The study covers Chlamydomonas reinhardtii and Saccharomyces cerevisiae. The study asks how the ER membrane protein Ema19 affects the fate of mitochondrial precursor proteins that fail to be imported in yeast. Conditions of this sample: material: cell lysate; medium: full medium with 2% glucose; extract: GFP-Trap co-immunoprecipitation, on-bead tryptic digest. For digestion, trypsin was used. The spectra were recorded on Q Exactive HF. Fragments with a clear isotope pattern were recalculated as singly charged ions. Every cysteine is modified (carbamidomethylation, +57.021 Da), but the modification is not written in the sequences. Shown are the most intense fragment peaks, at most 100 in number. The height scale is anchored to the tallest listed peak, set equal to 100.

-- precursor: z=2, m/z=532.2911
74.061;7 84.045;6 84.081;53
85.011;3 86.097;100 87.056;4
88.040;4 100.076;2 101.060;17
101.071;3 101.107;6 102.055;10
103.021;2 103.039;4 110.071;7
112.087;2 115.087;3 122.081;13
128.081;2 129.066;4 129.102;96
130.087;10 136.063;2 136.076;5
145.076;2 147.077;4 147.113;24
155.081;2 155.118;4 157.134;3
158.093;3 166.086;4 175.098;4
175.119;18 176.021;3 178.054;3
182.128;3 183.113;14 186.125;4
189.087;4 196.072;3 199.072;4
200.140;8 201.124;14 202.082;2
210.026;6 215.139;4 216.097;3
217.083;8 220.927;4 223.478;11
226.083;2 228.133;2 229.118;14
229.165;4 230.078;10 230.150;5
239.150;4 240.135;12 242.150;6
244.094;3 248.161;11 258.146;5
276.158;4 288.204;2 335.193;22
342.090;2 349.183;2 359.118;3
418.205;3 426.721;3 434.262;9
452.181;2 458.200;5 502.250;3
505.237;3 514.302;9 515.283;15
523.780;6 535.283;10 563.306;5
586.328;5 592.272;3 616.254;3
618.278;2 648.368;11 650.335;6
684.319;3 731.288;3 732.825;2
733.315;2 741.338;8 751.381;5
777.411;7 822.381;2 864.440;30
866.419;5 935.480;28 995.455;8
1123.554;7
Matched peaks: 84.05: imm E-H2O | 84.08: imm K-NH3 | 86.10: imm L/I | 101.11: a1 | 102.06: imm E | 112.09: imm R-NH3 | 158.09: y1-NH3 | 175.12: y1 | 182.13: b2-H2O | 183.11: b2-NH3 | 200.14: b2 | 349.18: y3 | 523.78: prec-NH3++ | 535.28: y5 | 648.37: y6 | 777.41: y7 | 864.44: y8 | 935.48: y9
Candidate: KASEISVSSR
Certainty: very strong, 99%
Modifications: none | Calculated mass: 1062.5669 Da | Bond coverage: 7 of 9 | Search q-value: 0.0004 | Protein: Signal recognition particle subunit SRP14 (SRP14, P38985) | Taxon: Saccharomyces cerevisiae